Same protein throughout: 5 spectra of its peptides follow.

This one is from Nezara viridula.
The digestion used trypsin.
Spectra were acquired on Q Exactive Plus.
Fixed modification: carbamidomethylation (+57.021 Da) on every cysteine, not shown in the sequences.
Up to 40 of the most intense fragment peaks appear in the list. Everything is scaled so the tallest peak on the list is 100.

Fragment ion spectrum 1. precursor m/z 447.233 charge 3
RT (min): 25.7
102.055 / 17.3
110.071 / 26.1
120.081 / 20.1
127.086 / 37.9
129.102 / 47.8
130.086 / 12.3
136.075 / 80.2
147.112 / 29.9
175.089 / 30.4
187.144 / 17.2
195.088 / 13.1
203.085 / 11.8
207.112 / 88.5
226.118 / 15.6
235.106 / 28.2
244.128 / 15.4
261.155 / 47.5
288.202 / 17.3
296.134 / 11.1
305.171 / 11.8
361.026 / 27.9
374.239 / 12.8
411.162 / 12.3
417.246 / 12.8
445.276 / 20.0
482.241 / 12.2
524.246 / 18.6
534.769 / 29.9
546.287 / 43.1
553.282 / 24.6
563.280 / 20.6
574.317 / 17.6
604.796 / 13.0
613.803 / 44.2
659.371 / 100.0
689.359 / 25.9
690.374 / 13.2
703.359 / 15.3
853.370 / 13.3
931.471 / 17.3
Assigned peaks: 147.11: y1; 261.16: y2; 374.24: y3; 445.28: y4; 574.32: y5; 703.36: y6; 931.47: y8; 534.77: y9²⁺; 563.28: y10²⁺; 613.80: y11²⁺; 524.25: b5; 129.10: y1-H2O; 130.09: y1-NH3; 244.13: y2-NH3; 604.80: y11-H2O²⁺; 187.14: a2; 296.13: internal TGH; 411.16: internal TGHD; 102.06: immonium E; 110.07: immonium H
Call: LTGHDIEEAINK - secure, 99%

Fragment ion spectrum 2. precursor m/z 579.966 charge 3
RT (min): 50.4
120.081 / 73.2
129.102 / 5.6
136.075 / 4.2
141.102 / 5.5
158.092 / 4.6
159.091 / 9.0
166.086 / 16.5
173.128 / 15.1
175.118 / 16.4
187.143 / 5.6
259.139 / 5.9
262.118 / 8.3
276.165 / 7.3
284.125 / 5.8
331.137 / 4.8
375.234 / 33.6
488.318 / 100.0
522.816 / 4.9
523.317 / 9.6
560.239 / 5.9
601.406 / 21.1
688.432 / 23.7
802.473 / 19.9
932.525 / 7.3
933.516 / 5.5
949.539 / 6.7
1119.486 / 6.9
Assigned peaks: 175.12: y1; 276.17: y2; 375.23: y3; 488.32: y4; 601.41: y5; 688.43: y6; 802.47: y7; 949.54: y8; 158.09: y1-NH3; 259.14: y2-NH3; 932.53: y8-NH3; 262.12: internal FN; 120.08: immonium F; 159.09: immonium W
Call: WGTEESVFNSILVTR - secure, 99%

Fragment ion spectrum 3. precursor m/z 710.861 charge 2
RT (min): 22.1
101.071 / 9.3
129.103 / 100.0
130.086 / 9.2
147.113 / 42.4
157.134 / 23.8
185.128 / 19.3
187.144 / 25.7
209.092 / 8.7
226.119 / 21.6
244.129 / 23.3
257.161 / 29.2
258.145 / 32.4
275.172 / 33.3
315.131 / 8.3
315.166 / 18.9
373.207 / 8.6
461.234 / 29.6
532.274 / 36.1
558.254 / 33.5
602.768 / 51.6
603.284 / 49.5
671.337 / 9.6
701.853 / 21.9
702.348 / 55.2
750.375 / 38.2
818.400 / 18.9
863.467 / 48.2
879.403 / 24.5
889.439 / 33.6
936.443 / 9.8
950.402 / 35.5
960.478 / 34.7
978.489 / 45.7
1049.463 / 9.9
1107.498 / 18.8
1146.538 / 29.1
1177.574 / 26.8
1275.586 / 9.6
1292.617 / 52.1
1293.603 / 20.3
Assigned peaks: 147.11: y1; 275.17: y2; 461.23: y4; 532.27: y5; 750.38: y7; 863.47: y8; 978.49: y9; 1177.57: y11; 1292.62: y12; 244.13: b2; 315.17: b3; 558.25: b5; 671.34: b6; 818.40: b7; 889.44: b8; 960.48: b9; 1146.54: b11; 129.10: y1-H2O; 130.09: y1-NH3; 257.16: y2-H2O; 258.15: y2-NH3; 1275.59: y12-NH3; 226.12: b2-H2O; 701.85: precursor-H2O²⁺; 702.35: precursor-NH3²⁺; 315.13: internal DAQ; 101.07: immonium Q
Call: KDAQDLFAAGEQK - probable, 90%

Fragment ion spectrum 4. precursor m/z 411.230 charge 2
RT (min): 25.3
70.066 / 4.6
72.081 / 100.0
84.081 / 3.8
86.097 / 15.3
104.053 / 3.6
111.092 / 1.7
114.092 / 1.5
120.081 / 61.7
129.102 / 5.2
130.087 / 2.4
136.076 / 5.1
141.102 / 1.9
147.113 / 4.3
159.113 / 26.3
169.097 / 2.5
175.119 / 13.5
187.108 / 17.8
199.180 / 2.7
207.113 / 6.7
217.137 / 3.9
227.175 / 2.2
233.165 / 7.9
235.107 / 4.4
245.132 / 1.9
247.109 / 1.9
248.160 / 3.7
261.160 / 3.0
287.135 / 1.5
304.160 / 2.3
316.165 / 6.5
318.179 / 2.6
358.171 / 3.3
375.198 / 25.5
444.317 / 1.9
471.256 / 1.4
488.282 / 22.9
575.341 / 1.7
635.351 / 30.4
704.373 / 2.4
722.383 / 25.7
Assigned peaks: 175.12: y1; 304.16: y2; 375.20: y3; 488.28: y4; 635.35: y5; 318.18: y5²⁺; 722.38: y6; 187.11: b2; 287.14: y2-NH3; 358.17: y3-NH3; 471.26: y4-NH3; 704.37: y6-H2O; 169.10: b2-H2O; 316.17: b3-H2O; 159.11: a2; 207.11: internal SF-CO; 233.17: internal FL-CO; 235.11: internal SF; 261.16: internal FL; 72.08: immonium V; 86.10: immonium L/I; 120.08: immonium F
Call: VSFLAER - secure, 99%

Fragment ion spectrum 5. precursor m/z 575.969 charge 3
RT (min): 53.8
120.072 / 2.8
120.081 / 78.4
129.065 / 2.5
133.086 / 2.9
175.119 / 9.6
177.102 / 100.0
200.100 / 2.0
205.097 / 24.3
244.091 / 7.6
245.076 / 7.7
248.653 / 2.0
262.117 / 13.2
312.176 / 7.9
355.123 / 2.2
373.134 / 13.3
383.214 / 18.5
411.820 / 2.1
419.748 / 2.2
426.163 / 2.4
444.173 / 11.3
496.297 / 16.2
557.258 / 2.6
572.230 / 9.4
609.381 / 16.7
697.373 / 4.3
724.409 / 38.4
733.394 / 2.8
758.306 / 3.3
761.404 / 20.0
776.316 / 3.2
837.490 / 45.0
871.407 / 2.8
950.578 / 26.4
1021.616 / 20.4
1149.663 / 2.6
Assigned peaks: 175.12: y1; 312.18: y2; 383.21: y3; 496.30: y4; 248.65: y4²⁺; 609.38: y5; 724.41: y6; 837.49: y7; 950.58: y8; 1021.62: y9; 1149.66: y10; 697.37: y12²⁺; 761.40: y14²⁺; 205.10: b2; 262.12: b3; 776.32: b8; 758.31: b8-H2O; 177.10: a2; 129.07: internal GA; 244.09: internal GAD; 245.08: internal DE; 355.12: internal DEQ-H2O; 373.13: internal DEQ; 444.17: internal ADEQ; 120.08: immonium F
Call: GFGADEQAIIDILAHR - secure, 99%

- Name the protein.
  Annexin (NEZAVI_LOCUS11755, A0A9P0HKE9).

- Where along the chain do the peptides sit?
  GFGADEQAIIDILAHR (36-51), KDAQDLFAAGEQK (180-192), WGTEESVFNSILVTR (194-208), LTGHDIEEAINK (223-234), VSFLAER (255-261).

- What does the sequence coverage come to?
  Covered residues: 63/324 (19%).